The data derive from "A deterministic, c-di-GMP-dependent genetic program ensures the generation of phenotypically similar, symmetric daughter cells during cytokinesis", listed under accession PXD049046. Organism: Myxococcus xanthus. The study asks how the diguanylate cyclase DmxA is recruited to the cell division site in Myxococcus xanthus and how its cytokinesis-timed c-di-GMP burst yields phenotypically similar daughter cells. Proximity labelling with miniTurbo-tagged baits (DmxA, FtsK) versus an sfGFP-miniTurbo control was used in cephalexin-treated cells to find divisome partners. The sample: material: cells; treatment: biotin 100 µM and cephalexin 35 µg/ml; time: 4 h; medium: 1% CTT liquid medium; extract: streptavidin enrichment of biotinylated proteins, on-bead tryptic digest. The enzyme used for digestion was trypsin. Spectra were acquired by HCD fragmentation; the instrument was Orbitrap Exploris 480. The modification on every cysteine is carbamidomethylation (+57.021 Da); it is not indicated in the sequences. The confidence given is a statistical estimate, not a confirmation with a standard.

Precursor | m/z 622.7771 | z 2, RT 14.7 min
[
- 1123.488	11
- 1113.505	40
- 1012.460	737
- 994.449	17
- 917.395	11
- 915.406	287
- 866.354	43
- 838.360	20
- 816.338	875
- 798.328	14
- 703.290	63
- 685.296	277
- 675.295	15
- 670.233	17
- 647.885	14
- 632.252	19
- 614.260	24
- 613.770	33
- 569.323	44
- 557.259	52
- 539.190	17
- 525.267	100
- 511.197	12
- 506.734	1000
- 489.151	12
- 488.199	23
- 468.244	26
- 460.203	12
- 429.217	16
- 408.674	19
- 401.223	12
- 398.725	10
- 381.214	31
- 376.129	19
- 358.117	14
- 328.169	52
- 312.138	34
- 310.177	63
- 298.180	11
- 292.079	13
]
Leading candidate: MTPVMCGSAYK (99%)
Modified residues: only the fixed ones
Explained intensity: 92%
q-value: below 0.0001
Measured neutral mass: 1243.540 Da
Residues the ladder does not order: Y10-K11
Assigned peaks: 292.079 int(MC), 310.177 y2, 312.138 b3-H2O, 328.169 int(PVM), 376.129 int(CGSA), 381.214 y3, 401.223 a4, 408.674 y7++, 429.217 b4, 468.244 y4, 488.199 int(PVMC), 506.734 y9++, 525.267 y5, 557.259 y10++, 613.770 prec-H2O++, 614.260 prec-NH3++, 632.252 int(PVMCGS), 685.296 y6, 798.328 y7-H2O, 816.338 y7, 915.406 y8, 994.449 y9-H2O, 1012.460 y9, 1113.505 y10